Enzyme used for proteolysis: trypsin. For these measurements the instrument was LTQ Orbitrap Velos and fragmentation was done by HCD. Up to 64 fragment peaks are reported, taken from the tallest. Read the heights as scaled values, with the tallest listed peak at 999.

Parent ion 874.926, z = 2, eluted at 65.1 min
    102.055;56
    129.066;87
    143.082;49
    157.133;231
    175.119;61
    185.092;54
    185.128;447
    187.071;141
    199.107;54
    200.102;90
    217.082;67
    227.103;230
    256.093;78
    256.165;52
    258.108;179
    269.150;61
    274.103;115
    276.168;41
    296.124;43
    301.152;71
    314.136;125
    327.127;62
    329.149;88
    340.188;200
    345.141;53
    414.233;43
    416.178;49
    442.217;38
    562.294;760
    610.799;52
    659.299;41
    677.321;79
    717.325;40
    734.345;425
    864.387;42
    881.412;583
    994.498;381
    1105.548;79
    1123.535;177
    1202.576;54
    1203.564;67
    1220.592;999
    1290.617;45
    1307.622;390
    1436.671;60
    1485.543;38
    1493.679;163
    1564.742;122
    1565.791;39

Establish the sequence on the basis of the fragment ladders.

The precursor m/z of 874.926 at charge 2+ translates to a neutral mass of 1747.837 Da.

y-ion series, C-terminus onward, starting at 19.018 (water plus a proton):
y1 175.119: +156.101 = R
y2 276.168: +101.049 = T
y 562.294: +286.126 = a gap of unknown composition
y 677.321: +115.027 = D
y 734.345: +57.024 = G
y 881.412: +147.067 = F
y 994.498: +113.086 = L/I
y 1123.535: +129.037 = E
y 1220.592: +97.057 = P
y 1307.622: +87.030 = S
y 1436.671: +129.049 = E
y 1493.679: +57.008 = G
From the last y ion to the whole peptide (MH+): 255.17 = a gap (could be R + V, in either order)

The b series goes from the N-terminus, and its starting value is a proton (1.007):
b2 185.128: +184.121 = a gap (could be A + L/I, in either order)
b3 256.165: +71.037 = A

Putting the steps together: <gap 184.121>AGESPELFGD<gap 286.126>TR. This is not a full sequence. Each L may be isoleucine.

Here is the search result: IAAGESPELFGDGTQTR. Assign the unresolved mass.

184.121 = IA (calculated 184.121)
286.126 = GTQ (calculated 286.128)
Total: 1747.838 Da calculated, 1747.837 Da from the precursor.

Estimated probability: 99%
Annotation: 175.12: y1, 276.17: y2, 562.29: y5, 677.32: y6, 734.35: y7, 881.41: y8, 994.50: y9, 1123.54: y10, 1220.59: y11, 610.80: y11++, 1307.62: y12, 1436.67: y13, 1493.68: y14, 1564.74: y15, 185.13: b2, 256.17: b3, 717.33: y7-NH3, 864.39: y8-NH3, 1202.58: y11-H2O, 1203.56: y11-NH3, 157.13: a2, 129.07: int. AG, 143.08: int. AA, 185.09: int. SP, 187.07: int. GE, 199.11: int. PE-CO, 200.10: int. AAG, 217.08: int. ES, 227.10: int. PE, 256.09: int. GES-H2O, 258.11: int. AGE, 274.10: int. GES, 296.12: int. ESP-H2O, 314.14: int. ESP, 329.15: int. AAGE, 340.19: int. PEL, 345.14: int. AGES, 659.30: int. PELFGD, 102.06: E immonium